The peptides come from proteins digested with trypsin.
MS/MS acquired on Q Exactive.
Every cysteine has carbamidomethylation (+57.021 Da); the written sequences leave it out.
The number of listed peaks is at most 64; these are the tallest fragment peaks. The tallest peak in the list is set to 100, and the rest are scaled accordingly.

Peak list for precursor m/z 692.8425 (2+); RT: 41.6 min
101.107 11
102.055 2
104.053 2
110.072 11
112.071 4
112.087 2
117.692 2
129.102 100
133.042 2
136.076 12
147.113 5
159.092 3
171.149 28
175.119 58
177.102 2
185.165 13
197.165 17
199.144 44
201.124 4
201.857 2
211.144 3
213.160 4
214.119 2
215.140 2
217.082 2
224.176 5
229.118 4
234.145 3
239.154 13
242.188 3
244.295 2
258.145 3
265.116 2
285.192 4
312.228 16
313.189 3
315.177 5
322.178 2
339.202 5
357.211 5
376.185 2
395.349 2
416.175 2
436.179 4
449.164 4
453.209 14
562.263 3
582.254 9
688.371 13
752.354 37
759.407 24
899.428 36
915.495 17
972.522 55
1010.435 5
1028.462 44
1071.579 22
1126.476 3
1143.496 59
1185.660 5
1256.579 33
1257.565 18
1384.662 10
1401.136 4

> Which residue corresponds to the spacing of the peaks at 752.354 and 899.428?
They sit 147.074 apart, and that matches phenylalanine (F) (residue mass 147.068).

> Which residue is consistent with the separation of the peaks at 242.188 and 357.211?
The residue mass of aspartate (D) is 115.027, which matches the gap of 115.023.

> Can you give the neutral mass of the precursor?
The expression (m/z − 1.00728) × 2 evaluates to 1383.670 Da.

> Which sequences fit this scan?
KLDEFGIEYDR
Match confidence: 99%
Close rivals: none found

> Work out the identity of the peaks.
a1 = 101.107; imm. E = 102.055; imm. R-NH3 = 112.087; imm. Y = 136.076; y1 = 175.119; internal LD-CO = 201.124; b2-H2O = 224.176; internal LD = 229.118; b2 = 242.188; b3-H2O = 339.202; b3 = 357.211; y3-NH3 = 436.179; internal DEFG = 449.164; y3 = 453.209; y4 = 582.254; y6 = 752.354; y7 = 899.428; y8 = 1028.462; y9-NH3 = 1126.476; y9 = 1143.496; y10 = 1256.579
Probably co-isolated: VVIVGGVAGGASVAAR (2+, m/z 691.91): b2 = 199.144; b3 = 312.228; y8 = 688.371; y9 = 759.407; y11 = 915.495; y12 = 972.522